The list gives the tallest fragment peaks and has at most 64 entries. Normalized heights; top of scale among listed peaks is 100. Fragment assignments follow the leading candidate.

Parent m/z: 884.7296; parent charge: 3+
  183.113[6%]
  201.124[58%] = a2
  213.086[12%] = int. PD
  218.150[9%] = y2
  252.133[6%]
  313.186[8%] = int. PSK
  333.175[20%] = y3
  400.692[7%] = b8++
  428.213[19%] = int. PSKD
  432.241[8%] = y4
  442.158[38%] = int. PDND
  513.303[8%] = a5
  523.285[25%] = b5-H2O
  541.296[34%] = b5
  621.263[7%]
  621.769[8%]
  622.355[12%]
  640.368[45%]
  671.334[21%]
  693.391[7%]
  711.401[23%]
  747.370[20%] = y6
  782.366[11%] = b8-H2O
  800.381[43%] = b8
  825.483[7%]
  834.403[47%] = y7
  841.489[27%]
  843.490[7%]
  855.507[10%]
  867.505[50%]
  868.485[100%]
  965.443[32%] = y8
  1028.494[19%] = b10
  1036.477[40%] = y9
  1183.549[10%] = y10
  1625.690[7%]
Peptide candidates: {"DLPSKDGSVEPDNDFAMSWEVDAK": "90%"}
Elemental formula: C114H170N28O43S
Error: -1.0 ppm
Explained intensity: 58%
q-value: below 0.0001
From protein: DNA topoisomerase 1 (topA, A0A0H3CA12)
Residues: 34-57
Measured neutral mass: 2651.167 Da

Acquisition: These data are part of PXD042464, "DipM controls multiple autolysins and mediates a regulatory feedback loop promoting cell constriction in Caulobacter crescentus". The sample under study is from Caulobacter vibrioides. The sample: strain: NA1000 derivative; material: cells; extract: anti-FLAG co-immunoprecipitation after formaldehyde crosslinking. Proteolysis was carried out with trypsin. Fragmentation: HCD; instrument: Q Exactive Plus.